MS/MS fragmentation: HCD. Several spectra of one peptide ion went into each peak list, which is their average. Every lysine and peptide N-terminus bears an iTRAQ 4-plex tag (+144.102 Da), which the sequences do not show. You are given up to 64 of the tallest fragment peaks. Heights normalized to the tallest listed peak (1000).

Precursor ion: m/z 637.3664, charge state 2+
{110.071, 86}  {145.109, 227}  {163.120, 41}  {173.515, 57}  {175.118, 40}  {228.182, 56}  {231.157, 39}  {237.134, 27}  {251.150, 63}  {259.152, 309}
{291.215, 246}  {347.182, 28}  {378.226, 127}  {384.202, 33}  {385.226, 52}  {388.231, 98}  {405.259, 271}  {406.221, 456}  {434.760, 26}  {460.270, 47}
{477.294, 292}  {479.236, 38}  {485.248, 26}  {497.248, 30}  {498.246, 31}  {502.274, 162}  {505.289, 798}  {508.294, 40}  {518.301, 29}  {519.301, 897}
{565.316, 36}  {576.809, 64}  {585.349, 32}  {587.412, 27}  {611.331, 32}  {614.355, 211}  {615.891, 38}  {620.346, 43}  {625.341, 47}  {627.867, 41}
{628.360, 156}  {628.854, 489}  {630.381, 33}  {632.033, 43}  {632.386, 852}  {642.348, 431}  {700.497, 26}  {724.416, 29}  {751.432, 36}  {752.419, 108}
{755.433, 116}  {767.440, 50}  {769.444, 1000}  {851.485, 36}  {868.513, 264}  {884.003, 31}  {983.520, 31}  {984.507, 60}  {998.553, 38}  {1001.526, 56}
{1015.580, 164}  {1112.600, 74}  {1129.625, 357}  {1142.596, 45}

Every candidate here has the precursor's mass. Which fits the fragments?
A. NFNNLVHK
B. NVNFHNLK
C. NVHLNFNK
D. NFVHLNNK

(D)
Looking at matched b and y ions, we get 8 for A, 5 for B, 6 for C and 16 for D.

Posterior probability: 0.99
Annotation:
| m/z | ion |
|---|---|
| 110.071 | immonium H |
| 145.109 | cleaved tag |
| 231.157 | a(1) |
| 237.134 | internal-VH |
| 251.150 | internal-HL |
| 259.152 | b(1) |
| 291.215 | y(1) |
| 384.202 | internal-FVH |
| 385.226 | y(5)^2+ |
| 388.231 | y(2)-NH3 |
| 405.259 | y(2) |
| 406.221 | b(2) |
| 434.760 | y(6)^2+ |
| 477.294 | a(3) |
| 479.236 | internal-HLNN |
| 502.274 | y(3)-NH3 |
| 505.289 | b(3) |
| 508.294 | y(7)^2+ |
| 519.301 | y(3) |
| 614.355 | a(4) |
| 628.360 | p-H2O^2+ |
| 628.854 | p-NH3^2+ |
| 632.386 | y(4) |
| 642.348 | b(4) |
| 752.419 | y(5)-NH3 |
| 755.433 | b(5) |
| 769.444 | y(5) |
| 868.513 | y(6) |
| 983.520 | b(7) |
| 998.553 | y(7)-NH3 |
| 1015.580 | y(7) |